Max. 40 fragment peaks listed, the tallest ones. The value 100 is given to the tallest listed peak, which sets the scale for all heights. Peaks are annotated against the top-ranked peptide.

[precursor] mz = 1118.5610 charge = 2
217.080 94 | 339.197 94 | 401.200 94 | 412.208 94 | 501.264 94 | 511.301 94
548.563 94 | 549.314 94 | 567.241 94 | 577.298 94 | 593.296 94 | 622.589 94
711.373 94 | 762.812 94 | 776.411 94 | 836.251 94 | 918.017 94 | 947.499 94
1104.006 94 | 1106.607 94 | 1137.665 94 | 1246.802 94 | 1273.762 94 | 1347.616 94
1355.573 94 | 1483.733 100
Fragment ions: y(7) (776.411), b(4) (401.200), b(7) (711.373), b(12) (1347.616)
Proposed sequence: ALDTPNVVEC[Carbamidomethyl]TFLNLDSSIK
Estimated confidence: uncertain
Measured neutral mass: 2235.107 Da

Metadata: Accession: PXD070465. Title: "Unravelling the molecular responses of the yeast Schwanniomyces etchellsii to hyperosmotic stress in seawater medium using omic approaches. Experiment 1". Sample conditions: organism: Schwanniomyces etchellsii; strain: CECT 11406; material: yeast cells. Proteolytic enzyme: trypsin. Spectra were acquired on TripleTOF 6600+.